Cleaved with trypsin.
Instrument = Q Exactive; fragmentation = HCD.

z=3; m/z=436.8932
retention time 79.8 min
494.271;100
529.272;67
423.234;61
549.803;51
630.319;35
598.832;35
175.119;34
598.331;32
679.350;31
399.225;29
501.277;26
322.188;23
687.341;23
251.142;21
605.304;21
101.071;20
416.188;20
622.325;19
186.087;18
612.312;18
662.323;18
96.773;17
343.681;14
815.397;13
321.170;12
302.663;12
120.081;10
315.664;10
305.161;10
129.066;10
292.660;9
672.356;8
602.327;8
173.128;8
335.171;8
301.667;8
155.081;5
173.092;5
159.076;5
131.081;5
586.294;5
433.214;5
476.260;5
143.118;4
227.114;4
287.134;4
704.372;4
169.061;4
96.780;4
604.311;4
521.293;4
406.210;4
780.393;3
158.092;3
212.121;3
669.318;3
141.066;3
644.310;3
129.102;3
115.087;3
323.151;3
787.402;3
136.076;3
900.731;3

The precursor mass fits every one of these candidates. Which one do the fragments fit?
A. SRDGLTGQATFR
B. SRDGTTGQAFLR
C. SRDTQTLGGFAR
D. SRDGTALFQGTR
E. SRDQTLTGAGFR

Answer A: SRDGLTGQATFR.

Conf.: 0.99
Assignments:
494.27  y4
529.27  b5
423.23  y3
630.32  b6
175.12  y1
679.35  y6
501.28  a5
322.19  y2
687.34  b7
605.30  y5-NH3
101.07  immonium Q
416.19  b4
622.33  y5
186.09  internal GQ
612.31  b6-H2O
662.32  y6-NH3
815.40  b8
302.66  y5-H2O++
120.08  immonium F
315.66  b6++
305.16  y2-NH3
602.33  a6
335.17  b7-H2O++
155.08  internal AT-H2O
173.09  internal AT
159.08  internal TG
131.08  internal TG-CO
476.26  y4-H2O
227.11  b2-NH3
287.13  internal TGQ
406.21  y3-NH3
780.39  y7
158.09  y1-NH3
212.12  y3++
141.07  internal TG-H2O
787.40  a8